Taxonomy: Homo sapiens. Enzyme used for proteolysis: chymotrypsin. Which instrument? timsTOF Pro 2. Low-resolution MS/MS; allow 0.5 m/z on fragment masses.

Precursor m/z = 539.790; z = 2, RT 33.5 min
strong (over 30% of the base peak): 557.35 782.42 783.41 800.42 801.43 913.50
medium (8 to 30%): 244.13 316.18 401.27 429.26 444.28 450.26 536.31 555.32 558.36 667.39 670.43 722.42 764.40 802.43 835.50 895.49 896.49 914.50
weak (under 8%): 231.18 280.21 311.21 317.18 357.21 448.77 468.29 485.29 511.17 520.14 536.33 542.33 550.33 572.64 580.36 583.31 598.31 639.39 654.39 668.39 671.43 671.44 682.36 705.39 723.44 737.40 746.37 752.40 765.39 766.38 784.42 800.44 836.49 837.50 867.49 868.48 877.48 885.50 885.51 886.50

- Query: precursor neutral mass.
  1077.565 Da; that is (m/z − 1.00728) times 2.

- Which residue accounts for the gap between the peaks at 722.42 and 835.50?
  The spacing comes out at 113.08. That corresponds to leucine or isoleucine (L/I), residue mass 113.08.

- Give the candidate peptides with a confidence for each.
  1) ENLKSLDLF (99%)

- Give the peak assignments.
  [(244.13, "b2"), (357.21, "b3"), (468.29, "b4-NH3"), (485.29, "b4"), (555.32, "b5-NH3"), (667.39, "b6-H2O"), (705.39, "y6-NH3"), (722.42, "y6"), (723.44, "y6+i"), (782.42, "b7-H2O"), (783.41, "b7-H2O+i"), (800.42, "b7"), (835.50, "y7"), (836.49, "y7+i"), (885.51, "a8"), (895.49, "b8-H2O"), (913.50, "b8"), (914.50, "b8+i")]

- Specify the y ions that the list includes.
  y6 and y7.

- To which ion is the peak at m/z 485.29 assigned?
  m/z 485.29 corresponds to b4, i.e. the first 4 residues (ENLK), charge 1+.

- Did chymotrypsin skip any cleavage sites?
  The missed-cleavage count is 3, with no cut after L3, L6 and L8.